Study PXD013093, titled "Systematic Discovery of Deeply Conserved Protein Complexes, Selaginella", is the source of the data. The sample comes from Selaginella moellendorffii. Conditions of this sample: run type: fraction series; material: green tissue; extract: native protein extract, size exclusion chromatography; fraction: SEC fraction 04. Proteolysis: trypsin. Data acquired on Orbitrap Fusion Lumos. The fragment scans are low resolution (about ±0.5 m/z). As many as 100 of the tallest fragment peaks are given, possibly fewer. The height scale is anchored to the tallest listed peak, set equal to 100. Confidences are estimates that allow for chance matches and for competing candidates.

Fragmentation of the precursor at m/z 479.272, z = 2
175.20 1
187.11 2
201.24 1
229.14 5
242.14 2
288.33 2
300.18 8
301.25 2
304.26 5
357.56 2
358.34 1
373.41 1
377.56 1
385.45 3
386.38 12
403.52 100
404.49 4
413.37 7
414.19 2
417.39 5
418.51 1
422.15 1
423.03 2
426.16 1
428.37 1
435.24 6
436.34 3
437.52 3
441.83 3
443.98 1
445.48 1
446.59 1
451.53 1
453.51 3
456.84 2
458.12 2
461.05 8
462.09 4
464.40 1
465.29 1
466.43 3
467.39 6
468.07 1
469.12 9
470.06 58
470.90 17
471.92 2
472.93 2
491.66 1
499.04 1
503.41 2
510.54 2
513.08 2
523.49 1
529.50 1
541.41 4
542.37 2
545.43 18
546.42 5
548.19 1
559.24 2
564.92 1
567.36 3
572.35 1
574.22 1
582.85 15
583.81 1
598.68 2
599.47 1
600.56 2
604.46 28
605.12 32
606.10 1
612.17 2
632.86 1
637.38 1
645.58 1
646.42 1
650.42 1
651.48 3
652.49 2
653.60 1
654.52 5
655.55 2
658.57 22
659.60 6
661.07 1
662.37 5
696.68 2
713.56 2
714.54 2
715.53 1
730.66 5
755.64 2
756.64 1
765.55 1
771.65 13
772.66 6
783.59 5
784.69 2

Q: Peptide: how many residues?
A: Number of residues: 8.

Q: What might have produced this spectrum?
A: GEIIQLER (firm)

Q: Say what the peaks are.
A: 304.26 is y2, 417.39 is y3, 545.43 is y4, 658.57 is y5, 771.65 is y6, 386.38 is y6^2+, 413.37 is b4, 541.41 is b5, 654.52 is b6, 783.59 is b7, 470.06 is prec-18^2+, 414.19 is b4 isotope, 418.51 is y3 isotope, 542.37 is b5 isotope, 546.42 is y4 isotope, 655.55 is b6 isotope, 659.60 is y5 isotope, 772.66 is y6 isotope, 784.69 is b7 isotope